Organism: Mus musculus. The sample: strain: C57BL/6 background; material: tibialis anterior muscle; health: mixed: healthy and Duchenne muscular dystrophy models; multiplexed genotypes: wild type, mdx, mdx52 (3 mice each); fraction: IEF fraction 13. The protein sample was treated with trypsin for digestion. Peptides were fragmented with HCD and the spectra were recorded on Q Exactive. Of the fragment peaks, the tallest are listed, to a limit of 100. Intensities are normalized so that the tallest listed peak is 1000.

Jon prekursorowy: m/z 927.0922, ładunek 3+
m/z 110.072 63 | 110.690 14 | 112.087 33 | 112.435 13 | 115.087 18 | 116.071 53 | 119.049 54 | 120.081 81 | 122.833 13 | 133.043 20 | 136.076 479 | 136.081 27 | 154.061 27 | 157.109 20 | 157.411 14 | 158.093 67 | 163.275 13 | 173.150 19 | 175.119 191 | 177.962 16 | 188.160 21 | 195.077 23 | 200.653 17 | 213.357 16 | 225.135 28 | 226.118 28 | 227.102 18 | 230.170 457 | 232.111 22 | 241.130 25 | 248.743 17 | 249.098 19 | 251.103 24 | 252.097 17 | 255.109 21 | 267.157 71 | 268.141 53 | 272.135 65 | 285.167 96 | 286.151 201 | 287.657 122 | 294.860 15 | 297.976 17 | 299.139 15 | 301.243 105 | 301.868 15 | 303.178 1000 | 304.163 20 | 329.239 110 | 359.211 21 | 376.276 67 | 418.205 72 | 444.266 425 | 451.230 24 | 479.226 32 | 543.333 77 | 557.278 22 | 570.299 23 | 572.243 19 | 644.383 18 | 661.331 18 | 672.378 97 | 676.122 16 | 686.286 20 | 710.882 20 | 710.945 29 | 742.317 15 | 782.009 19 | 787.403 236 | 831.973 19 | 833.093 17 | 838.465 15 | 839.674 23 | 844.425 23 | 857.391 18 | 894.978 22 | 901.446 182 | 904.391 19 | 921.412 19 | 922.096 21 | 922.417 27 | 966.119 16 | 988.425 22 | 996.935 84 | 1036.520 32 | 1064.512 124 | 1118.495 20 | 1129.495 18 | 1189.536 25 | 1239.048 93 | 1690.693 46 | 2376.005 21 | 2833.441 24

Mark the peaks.
175.12: y(1) +R
303.18: y(2) +Q
418.21: y(3) +D
287.66: y(4)^2 +R
996.94: y(17)^2
329.24: b(1) +[+229.1629]-V
444.27: b(2) +D
543.33: b(3) +V
672.38: b(4) +E
787.40: b(5) +D
844.43: b(6) +G
901.45: b(7) +G
1064.51: b(8) +Y
1239.05: b(20)^2
157.11: y(1)-H2O
158.09: y(1)-NH3
285.17: y(2)-H2O
286.15: y(2)-NH3
557.28: y(4)-NH3
857.39: y(7)-NH3
1118.50: y(9)-NH3
1189.54: y(10)-NH3
988.43: y(17)-NH3^2
301.24: a(1)
644.38: a(4)
1036.52: a(8)
921.41: prec-NH3^3
251.10: YS internal
272.14: DR internal
112.09: imm R-NH3
120.08: imm F
133.04: imm C(cam)
136.08: imm Y
230.17: cleaved tag

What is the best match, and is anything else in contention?
  [+229.1629]-VDVEDGGYYSC[+57.0215]VAFNGQDRDQR | 99%